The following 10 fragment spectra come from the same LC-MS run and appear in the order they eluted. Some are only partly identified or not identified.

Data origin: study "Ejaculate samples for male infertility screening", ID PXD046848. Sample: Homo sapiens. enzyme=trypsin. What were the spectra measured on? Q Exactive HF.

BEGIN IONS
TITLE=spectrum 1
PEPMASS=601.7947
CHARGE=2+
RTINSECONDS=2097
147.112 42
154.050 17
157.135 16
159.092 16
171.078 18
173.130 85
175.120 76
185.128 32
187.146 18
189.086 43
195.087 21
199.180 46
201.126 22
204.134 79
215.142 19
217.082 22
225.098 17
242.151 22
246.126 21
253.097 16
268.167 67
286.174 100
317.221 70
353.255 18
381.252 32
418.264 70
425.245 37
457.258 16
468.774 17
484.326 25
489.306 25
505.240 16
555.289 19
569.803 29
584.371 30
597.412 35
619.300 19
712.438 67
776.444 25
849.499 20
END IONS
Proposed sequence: DSSHDLM(+15.99)LLR
Confidence: 55%
Alternative assignments: none found
Measured neutral mass: 1201.575 Da
Fragment annotation: 175.120: y1 | 776.444: y6 | 457.258: y7^2+ | 484.326: y4-CH4SO | 597.412: y5-CH4SO | 712.438: y6-CH4SO | 849.499: y7-CH4SO

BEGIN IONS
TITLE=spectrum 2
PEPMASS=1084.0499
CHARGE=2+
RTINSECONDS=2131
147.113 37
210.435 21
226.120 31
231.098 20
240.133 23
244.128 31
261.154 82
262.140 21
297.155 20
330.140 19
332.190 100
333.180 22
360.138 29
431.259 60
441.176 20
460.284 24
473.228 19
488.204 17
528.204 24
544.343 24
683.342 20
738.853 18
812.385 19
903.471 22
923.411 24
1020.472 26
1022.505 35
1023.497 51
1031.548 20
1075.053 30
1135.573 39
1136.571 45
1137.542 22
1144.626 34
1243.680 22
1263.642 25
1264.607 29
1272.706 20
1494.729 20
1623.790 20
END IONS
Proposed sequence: KQGGSQSSYVLQTEELVANK isolated at M+1
Confidence: 85%
Alternative assignments: none found
Protein match: Semenogelin-1 (SEMG1, P04279); Position in protein: 186-205; Measured neutral mass: 2166.085 Da (M+1 peak)
Fragment annotation: 147.113: y1 | 261.154: y2 | 332.190: y3 | 431.259: y4 | 544.343: y5 | 903.471: y8 | 1031.548: y9 | 1144.626: y10 | 1243.680: y11 | 923.411: b9 | 1022.505: b10 | 1135.573: b11 | 1263.642: b12 | 244.128: y2-NH3 | 240.133: b2-NH3 | 297.155: b3-NH3 | 738.853: b14-NH3^2+ | 1075.053: precursor-NH3^2+ | 231.098: int TE | 330.140: int QGGS | 360.138: int TEE | 1136.571: b11 isotope

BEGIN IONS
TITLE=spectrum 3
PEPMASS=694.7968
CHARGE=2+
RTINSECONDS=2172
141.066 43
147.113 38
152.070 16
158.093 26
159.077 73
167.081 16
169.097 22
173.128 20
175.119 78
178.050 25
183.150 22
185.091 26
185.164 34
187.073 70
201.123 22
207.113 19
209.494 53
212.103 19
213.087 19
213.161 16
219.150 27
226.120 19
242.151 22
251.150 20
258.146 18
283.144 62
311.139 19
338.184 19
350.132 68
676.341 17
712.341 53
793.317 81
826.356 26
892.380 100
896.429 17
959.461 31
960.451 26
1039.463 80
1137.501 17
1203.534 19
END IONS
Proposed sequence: GEYFVEM(+31.99)YYR
Confidence: 85%
Alternative assignments: none found
Protein match: Prostatic acid phosphatase (ACP3, P15309); Position in protein: 323-332; Measured neutral mass: 1387.579 Da
Fragment annotation: 175.119: y1 | 338.184: y2 | 793.317: y5 | 892.380: y6 | 1039.463: y7 | 187.073: b2 | 350.132: b3 | 158.093: y1-NH3 | 159.077: a2 | 283.144: int YF-CO | 311.139: int YF

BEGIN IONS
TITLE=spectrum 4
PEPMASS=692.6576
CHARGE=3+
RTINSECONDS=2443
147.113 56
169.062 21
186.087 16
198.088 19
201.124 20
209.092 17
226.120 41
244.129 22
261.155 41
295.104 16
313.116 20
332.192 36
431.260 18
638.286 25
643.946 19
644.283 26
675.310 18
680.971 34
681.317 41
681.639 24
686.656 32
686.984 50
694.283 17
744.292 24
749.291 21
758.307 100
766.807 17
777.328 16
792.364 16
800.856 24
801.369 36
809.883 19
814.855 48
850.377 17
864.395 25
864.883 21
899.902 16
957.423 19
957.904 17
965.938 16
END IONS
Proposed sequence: QGGSQSSYVLQTEELVANK plus a calcium ion in place of two protons (+37.947 Da), site not determined
Confidence: 40%
Alternative assignments: none found
Measured neutral mass: 2074.951 Da
Fragment annotation: 147.113: y1 | 261.155: y2 | 332.192: y3 | 431.260: y4 | 809.883: y14^2+ | 186.087: b2 | 244.129: y2-NH3 | 801.369: y14-NH3^2+ | 965.938: y18-NH3^2+ | 169.062: b2-NH3 | 313.116: b4-NH3 | 686.656: precursor-H2O^3+ | 686.984: precursor-NH3^3+

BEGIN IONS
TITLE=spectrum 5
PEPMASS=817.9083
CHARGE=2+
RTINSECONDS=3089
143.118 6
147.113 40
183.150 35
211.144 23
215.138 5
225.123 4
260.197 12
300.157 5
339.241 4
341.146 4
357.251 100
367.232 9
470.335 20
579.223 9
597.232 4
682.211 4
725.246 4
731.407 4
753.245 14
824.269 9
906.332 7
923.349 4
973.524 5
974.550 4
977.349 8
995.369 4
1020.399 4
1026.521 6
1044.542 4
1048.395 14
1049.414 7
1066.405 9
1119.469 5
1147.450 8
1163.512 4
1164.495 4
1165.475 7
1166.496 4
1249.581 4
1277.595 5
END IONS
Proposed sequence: ELGIC(+57.02)PDDAAVIPIK, carrying an aluminium ion in place of three protons (+23.958 Da) at an undetermined site
Confidence: 90%
Alternative assignments: none found
Protein match: Prolactin-inducible protein (PIP, P12273); Position in protein: 119-133; Measured neutral mass: 1633.802 Da
Fragment annotation: 147.113: y1 | 260.197: y2 | 357.251: y3 | 470.335: y4 | 597.232: b5 | 995.369: b9 | 1066.405: b10 | 1165.475: b11 | 339.241: y3-H2O | 579.223: b5-H2O | 906.332: b8-H2O | 977.349: b9-H2O | 1048.395: b10-H2O | 1147.450: b11-H2O | 183.150: int IP-CO | 211.144: int IP

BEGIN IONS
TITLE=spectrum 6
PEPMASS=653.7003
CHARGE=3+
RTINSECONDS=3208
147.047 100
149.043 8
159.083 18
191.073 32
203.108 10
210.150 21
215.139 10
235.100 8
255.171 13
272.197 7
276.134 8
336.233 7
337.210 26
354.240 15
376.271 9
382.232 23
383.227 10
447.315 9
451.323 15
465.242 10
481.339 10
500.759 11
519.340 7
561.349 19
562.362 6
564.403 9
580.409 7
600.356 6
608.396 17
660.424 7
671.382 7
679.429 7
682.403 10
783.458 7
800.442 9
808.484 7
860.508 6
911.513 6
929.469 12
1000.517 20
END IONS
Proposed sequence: ELSELSLLSLYGIHKQK isolated at M+1
Confidence: 35%
Alternative assignments: ELSELSLLSLYGIHKQ(+0.98)K, probability 15%
Deamidation and a 13C precursor both add about 1 Da.
Measured neutral mass: 1958.079 Da (M+1 peak)
Fragment annotation, taking the likeliest candidate: 215.139: a2

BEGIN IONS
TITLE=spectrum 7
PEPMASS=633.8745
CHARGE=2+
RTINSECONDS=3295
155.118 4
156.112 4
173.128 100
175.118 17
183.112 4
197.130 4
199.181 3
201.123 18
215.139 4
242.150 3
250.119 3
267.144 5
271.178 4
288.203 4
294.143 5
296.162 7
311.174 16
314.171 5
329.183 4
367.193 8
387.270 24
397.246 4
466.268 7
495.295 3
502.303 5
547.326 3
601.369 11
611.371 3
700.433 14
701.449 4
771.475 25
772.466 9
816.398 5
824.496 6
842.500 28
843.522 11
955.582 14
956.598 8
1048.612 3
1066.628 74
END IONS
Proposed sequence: TVQ(-17.03)IAAVVDVIR
Confidence: 75%
Alternative assignments: none found
Measured neutral mass: 1265.734 Da
Fragment annotation: 175.118: y1 | 288.203: y2 | 387.270: y3 | 502.303: y4 | 601.369: y5 | 700.433: y6 | 771.475: y7 | 842.500: y8 | 955.582: y9 | 1066.628: y10 | 201.123: b2 | 271.178: y2-NH3 | 824.496: y8-H2O | 1048.612: y10-H2O | 183.112: b2-H2O | 294.143: b3-H2O | 173.128: a2 | 242.150: int AAV | 296.162: int Q(-17.03)IA | 314.171: int VVD | 367.193: int Q(-17.03)IAA

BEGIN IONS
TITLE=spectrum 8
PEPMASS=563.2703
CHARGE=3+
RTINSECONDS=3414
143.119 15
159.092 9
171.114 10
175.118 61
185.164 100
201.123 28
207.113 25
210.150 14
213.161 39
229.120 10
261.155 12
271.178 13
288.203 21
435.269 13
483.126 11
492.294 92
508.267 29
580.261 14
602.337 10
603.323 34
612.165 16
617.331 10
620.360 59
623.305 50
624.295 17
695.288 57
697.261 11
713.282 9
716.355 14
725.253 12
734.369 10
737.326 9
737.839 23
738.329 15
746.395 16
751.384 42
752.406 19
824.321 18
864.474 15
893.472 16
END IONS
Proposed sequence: VLVEDDEIMQGFIR plus an aluminium ion in place of three protons (+23.958 Da), site not determined
Confidence: 90%
Alternative assignments: none found
Protein match: Glycodelin (PAEP, P09466); Position in protein: 143-156; Measured neutral mass: 1686.789 Da
Fragment annotation: 175.118: y1 | 288.203: y2 | 435.269: y3 | 492.294: y4 | 620.360: y5 | 751.384: y6 | 864.474: y7 | 738.329: y12^2+ | 213.161: b2 | 580.261: b5 | 695.288: b6 | 824.321: b7 | 271.178: y2-NH3 | 603.323: y5-NH3 | 734.369: y6-NH3 | 185.164: a2

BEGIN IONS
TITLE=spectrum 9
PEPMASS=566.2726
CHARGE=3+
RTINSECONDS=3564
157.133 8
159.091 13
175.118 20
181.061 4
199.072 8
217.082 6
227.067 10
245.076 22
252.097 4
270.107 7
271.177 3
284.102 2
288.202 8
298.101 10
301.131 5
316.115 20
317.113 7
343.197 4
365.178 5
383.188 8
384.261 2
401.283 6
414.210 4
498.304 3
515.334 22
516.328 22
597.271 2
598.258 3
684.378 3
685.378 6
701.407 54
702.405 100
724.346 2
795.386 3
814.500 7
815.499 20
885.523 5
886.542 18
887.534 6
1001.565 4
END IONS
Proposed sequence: C(+71.04)STSPLLEAC(+57.02)EFLR
Confidence: 35%
Alternative assignments: none found
Measured neutral mass: 1695.796 Da
Fragment annotation: 175.118: y1 | 288.202: y2 | 724.346: y5 | 795.386: y6 | 271.177: y2-NH3

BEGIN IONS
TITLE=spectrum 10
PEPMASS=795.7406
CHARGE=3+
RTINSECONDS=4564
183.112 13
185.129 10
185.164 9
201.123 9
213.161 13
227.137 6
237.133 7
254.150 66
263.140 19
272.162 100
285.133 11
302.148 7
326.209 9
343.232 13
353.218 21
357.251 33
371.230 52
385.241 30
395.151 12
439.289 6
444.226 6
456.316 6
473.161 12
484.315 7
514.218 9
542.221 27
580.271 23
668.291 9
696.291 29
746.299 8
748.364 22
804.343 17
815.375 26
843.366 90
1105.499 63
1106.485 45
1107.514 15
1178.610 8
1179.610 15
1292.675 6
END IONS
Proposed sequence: unknown
Measured neutral mass: 2384.200 Da